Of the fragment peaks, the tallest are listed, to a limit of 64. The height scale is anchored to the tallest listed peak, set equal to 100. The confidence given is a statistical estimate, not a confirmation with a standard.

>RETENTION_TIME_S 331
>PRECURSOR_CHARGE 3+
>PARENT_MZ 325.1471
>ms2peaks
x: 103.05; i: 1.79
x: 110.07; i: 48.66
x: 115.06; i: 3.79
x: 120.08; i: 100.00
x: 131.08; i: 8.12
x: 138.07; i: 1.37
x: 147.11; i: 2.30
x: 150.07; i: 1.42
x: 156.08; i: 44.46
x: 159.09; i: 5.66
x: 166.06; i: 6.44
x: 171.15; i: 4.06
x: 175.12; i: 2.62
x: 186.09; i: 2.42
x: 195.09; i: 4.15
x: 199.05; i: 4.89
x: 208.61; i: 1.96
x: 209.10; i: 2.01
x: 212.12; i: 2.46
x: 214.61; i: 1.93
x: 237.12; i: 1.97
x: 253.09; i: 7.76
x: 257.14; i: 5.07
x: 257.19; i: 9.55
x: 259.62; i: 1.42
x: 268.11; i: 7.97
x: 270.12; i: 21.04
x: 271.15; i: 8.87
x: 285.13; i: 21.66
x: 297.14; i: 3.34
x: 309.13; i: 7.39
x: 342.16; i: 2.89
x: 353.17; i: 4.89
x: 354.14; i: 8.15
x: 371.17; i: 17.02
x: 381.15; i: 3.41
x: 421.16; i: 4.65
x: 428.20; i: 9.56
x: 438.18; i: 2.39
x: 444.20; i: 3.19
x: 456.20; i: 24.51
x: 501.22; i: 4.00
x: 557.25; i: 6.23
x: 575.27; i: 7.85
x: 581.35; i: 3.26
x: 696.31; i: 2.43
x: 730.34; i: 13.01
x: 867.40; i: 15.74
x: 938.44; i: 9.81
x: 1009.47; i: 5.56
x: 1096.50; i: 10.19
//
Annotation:
immonium H 110.07
immonium F 120.08
y1-18 138.07
y1 156.08
y3^2 186.09
int. HG 195.09
y2-17 253.09
a2 257.14
y4^2 259.62
y2 270.12
b2 285.13
int. HGGG 309.13
b3 342.16
y3-17 354.14
y3 371.17
a5 428.20
b5-18 438.18
b5 456.20
y5-18 557.25
Interpretation: FHGGGFTNH
Reliability: firm, 99%
Explained intensity: 67% | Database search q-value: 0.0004 | Cleavage: one end was not made by the enzyme

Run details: Digest: trypsin.